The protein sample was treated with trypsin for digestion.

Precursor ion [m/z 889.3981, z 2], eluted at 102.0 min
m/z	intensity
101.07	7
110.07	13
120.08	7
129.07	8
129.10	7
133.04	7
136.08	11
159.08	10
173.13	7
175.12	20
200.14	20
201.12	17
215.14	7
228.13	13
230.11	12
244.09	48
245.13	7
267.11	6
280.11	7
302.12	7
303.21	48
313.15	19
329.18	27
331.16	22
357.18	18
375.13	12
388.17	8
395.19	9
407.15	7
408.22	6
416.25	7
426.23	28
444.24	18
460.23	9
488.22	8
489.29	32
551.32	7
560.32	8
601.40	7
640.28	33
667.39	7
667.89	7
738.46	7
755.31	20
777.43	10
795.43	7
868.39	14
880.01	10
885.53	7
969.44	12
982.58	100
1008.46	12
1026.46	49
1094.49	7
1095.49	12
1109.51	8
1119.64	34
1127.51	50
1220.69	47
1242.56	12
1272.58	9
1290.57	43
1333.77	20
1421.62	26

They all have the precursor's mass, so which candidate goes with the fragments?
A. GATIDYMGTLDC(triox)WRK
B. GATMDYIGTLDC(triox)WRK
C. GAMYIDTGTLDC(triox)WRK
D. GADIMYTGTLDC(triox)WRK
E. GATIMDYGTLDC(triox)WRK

GADIMYTGTLDC(triox)WRK, labeled D. Matches among the b and y ions: 9 for A, 9 for B, 10 for C, 14 for D and 9 for E.

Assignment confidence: fairly confident, 90%
Peaks accounted for: 303.21 y2 +RK | 489.29 y3 +W | 640.28 y4 +C(triox) | 755.31 y5 +D | 868.39 y6 +L | 969.44 y7 +T | 1026.46 y8 +G | 1127.51 y9 +T | 1290.57 y10 +Y | 1421.62 y11 +M | 129.07 b2 +GA | 244.09 b3 +D | 357.18 b4 +I | 488.22 b5 +M | 129.10 y1-H2O | 1008.46 y8-H2O | 1109.51 y9-H2O | 1272.58 y10-H2O | 101.07 a2 | 329.18 a4 | 460.23 a5 | 159.08 internal TG | 215.14 internal TL | 245.13 internal IM | 136.08 Imm-Y